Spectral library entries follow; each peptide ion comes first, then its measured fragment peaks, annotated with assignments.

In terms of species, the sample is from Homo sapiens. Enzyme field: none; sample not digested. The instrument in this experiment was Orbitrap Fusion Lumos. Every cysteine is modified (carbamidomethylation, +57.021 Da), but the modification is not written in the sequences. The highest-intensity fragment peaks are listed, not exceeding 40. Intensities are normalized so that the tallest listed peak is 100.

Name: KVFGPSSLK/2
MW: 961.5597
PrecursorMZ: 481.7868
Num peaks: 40
104.070 3
110.071 2
120.081 3 immonium F
122.081 11
129.102 41 y1-H2O
129.107 2
130.086 4 y1-NH3
136.075 2
141.102 3
143.117 2
147.113 9 y1
183.149 6
210.160 2 b2-H2O
211.144 3 b2-NH3
228.170 3 b2
324.115 6
351.191 2
401.695 4
432.261 3 b4
437.213 3
445.721 3
459.744 2
488.459 2
527.303 2
531.315 3 y5
565.799 3
588.334 14 y6
670.399 2
703.386 4 b7
718.400 3
731.313 14
735.329 4
735.403 69 y7
735.927 3
749.116 2
816.465 6 b8
834.472 33 y8
892.449 5
945.540 14
962.576 100
Probability correct: 99%

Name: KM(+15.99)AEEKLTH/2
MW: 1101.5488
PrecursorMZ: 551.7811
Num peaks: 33
129.102 5
156.076 8 y1
212.138 2 b2-CH4SO
244.165 5
257.124 3 y2
276.137 1 b2
428.739 1
455.733 1
470.257 1
504.294 1
542.346 2
542.777 3 parent-H2O++
543.270 5 parent-NH3++
733.354 1 b6
756.389 2 y6
782.435 1 b7-CH4SO
795.417 3
827.427 8 y7
846.432 3 b7
856.463 2
859.416 1
883.488 3 b8-CH4SO
910.462 2 y8-CH4SO
947.481 6 b8
974.459 13 y8
974.574 5
975.352 1
1003.504 5
1020.543 4
1038.563 48
1042.591 1
1101.639 14
1102.561 100 parent
Probability correct: 99%

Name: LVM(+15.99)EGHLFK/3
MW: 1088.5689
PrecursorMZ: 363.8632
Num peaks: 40
104.070 27
120.081 56 immonium F
122.081 31
129.102 87 y1-H2O
130.086 30 y1-NH3
132.101 25
147.113 52 y1
166.086 44
185.165 66 a2
198.639 57
226.154 27
243.134 22
261.162 22
294.181 34 y2
311.182 56
324.129 29 internal EGH
344.714 22
346.221 79
376.708 29
407.215 23 y7-CH4SO++
407.265 23 y3
424.265 30
431.250 23
439.214 24 y7++
449.260 23
456.257 57
471.164 22 internal M(+15.99)EGH
538.343 42
601.344 34 y5
649.415 87
714.437 75
730.384 67 y6
740.368 23
750.459 69
813.423 34 y7-CH4SO
877.425 28 y7
879.502 52
1008.600 21
1010.597 100
1020.134 26
Probability correct: 99%

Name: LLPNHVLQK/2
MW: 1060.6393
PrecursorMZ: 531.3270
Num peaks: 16
129.102 2 y1-H2O
147.112 2 y1
199.180 14 a2
212.102 2 internal PN
227.175 4 b2
388.255 1 y3
448.229 2 internal PNHV
561.314 2 internal PNHVL
624.382 4 y5
689.375 4 internal PNHVLQ
738.425 2 y6
818.450 7 y7-NH3
835.478 100 y7
877.453 2
948.560 8 y8
1061.574 18
Probability correct: 99%